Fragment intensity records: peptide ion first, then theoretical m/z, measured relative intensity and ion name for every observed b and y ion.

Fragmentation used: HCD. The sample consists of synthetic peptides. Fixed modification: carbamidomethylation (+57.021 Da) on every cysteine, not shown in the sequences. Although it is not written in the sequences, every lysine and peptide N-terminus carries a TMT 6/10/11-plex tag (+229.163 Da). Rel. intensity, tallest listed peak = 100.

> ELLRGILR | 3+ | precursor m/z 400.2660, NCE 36
175.119 93 y1
288.203 25 y2
307.708 6 y5^2
359.213 89 b1
364.250 8 y6^2
371.245 24 b4^2
399.755 34 b5^2
401.287 10 y3
420.793 42 y7^2
456.297 36 b6^2
458.309 87 y4
472.297 100 b2
512.839 19 b7^2
585.381 24 b3
911.588 2 b6

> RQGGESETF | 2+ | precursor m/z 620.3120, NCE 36
166.086 49 y1
267.134 44 y2
314.690 4 b4^2
379.211 32 b5^2
386.271 10 b1
422.727 22 b6^2
487.249 100 b7^2
514.330 2 b2
537.773 41 b8^2
571.351 2 b3
628.373 4 b4
757.415 17 b5
844.447 12 b6
973.490 40 b7
1074.538 5 b8

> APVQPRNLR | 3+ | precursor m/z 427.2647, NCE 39
175.119 62 y1
288.203 6 y2
301.207 100 b1
328.204 8 y5^2
392.233 3 y6^2
398.260 13 b2
402.246 11 y3
439.774 11 b6^2
441.767 3 y7^2
490.293 51 y8^2
496.796 16 b7^2
497.328 56 b3
625.387 11 b4
655.400 5 y5
979.580 2 y8

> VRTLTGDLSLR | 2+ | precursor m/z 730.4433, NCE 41
175.119 81 y1
288.203 8 y2
329.239 11 b1
375.235 4 y3
485.340 9 b2
486.787 69 b7^2
488.319 100 y4
586.387 5 b3
586.845 10 b9^2
761.415 10 y7
857.541 8 b6
874.499 19 y8
972.568 92 b7
975.547 21 y9
1085.652 8 b8
1172.684 12 b9

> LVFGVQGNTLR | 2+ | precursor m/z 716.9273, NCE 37
175.119 41 y1
288.203 8 y2
343.254 78 b1
389.251 5 y3
442.323 53 b2
503.294 3 y4
560.315 10 y5
589.391 27 b3
646.413 51 b4
688.374 13 y6
745.481 46 b5
787.442 8 y7
844.464 46 y8
873.540 28 b6
930.561 15 b7
991.532 97 y9
1044.604 17 b8
1090.600 100 y10
1145.652 12 b9

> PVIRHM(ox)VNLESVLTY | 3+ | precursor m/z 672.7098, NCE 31
182.081 46 y1
283.129 69 y2
396.213 5 y3
539.823 3 b7^2
596.845 10 b8^2
653.387 18 b9^2
717.908 44 b10^2
761.424 100 b11^2
810.958 74 b12^2
867.500 28 b13^2